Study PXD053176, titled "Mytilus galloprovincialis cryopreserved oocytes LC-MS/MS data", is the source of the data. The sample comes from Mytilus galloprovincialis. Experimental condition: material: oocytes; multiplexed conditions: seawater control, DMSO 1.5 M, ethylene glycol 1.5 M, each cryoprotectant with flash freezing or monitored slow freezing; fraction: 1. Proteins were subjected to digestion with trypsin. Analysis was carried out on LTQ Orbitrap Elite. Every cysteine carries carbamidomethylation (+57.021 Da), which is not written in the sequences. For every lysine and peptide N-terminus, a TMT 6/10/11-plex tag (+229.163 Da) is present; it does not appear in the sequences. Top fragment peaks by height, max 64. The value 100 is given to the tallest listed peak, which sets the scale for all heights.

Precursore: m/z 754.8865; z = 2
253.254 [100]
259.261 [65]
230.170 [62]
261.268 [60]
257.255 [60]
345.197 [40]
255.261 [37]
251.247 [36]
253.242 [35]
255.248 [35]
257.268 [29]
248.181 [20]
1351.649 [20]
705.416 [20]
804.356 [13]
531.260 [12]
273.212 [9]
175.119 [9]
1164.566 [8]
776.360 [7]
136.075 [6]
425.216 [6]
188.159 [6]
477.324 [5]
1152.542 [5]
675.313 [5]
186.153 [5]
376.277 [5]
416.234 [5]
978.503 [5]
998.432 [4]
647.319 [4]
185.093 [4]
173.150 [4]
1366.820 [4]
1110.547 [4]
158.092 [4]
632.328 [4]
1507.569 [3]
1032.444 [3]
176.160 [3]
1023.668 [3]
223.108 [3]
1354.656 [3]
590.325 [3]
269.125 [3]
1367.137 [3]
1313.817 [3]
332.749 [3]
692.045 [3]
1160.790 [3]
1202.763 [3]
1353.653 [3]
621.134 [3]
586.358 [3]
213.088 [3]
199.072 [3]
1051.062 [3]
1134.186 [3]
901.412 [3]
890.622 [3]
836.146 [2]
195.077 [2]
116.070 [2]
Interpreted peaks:
230.170 cleaved tag
345.197 b_1
416.234 b_2
477.324 y_2
531.260 b_3
647.319 a_5
675.313 b_5
705.416 y_4
776.360 a_6
804.356 b_6
901.412 b_7
978.503 y_7
1032.444 b_8
1164.566 y_9
Peptide matches: {"N(deam)ADGSEPMKT": "moderate, 75%"}
Measured neutral mass: 1507.758 Da